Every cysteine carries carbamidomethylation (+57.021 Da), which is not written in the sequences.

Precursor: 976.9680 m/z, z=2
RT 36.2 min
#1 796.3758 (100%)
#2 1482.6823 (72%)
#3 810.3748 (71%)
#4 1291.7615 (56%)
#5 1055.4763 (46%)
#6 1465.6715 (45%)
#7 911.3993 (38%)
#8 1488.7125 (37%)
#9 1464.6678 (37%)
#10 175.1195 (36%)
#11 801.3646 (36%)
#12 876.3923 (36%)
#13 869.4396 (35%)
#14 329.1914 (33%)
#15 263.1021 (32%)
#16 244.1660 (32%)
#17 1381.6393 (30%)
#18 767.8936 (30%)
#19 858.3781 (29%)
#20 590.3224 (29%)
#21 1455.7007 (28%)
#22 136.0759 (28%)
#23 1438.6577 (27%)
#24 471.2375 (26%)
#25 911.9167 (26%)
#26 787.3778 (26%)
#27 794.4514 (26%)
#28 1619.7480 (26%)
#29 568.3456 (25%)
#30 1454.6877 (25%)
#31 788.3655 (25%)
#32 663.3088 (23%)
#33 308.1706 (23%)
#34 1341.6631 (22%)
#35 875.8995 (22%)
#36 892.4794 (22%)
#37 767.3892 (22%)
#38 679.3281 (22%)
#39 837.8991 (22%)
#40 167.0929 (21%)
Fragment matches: y4 at 471.2375; y12 at 1341.6631; y13 +F at 1488.7125; b2 +FD at 263.1021; b9 at 1055.4763; b12 +PTQ at 1381.6393; b13 +T at 1482.6823; b14 +H at 1619.7480; b14(2+) at 810.3748; b15(2+) +M at 875.8995; b16(2+) +A at 911.3993; b13-H2O at 1464.6678; b13-NH3 at 1465.6715; b14-H2O(2+) at 801.3646; a13 at 1454.6877; a13 M+1 at 1455.7007
Match: FDTTFESARPTQTHMAL
Match probability: 99%
Modifications: none
Backbone bonds with an ion: 9 of 16
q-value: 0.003
Species: Homo sapiens
Peptide ends: one end was not made by the enzyme
Order not fixed by the main ion series: F1-D2, E6-R9, P10-Q12

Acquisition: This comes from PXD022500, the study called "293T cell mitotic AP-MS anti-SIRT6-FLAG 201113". Organism of origin: Homo sapiens. Cleavage enzyme: trypsin. Fragmentation was carried out by HCD, with Q Exactive HF as the instrument.